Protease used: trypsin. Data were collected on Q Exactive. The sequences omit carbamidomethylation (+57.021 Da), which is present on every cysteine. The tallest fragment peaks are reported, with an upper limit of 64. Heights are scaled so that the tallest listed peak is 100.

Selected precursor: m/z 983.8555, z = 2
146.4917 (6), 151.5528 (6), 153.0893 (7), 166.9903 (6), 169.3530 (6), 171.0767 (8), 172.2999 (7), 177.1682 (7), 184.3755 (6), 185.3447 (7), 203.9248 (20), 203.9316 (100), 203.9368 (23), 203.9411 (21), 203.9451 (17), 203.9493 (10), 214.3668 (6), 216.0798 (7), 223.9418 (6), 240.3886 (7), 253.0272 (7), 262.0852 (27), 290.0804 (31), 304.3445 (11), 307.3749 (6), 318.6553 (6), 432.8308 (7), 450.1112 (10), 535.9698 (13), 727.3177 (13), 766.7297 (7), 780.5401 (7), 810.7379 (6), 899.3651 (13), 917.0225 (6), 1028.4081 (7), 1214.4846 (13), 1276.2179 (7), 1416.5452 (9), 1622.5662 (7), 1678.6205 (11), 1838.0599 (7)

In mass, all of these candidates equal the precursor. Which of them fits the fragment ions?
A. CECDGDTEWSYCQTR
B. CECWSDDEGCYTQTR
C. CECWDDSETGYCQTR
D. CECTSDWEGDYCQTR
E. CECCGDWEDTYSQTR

The answer is D, CECTSDWEGDYCQTR. Number of matched b and y ions: 3 for A, 2 for B, 3 for C, 7 for D and 2 for E.

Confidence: 0.99
Explained peaks:
a2	262.0852
b2	290.0804
b3	450.1112
y5	727.3177
y7	899.3651
y8	1028.4081
y9	1214.4846
y11	1416.5452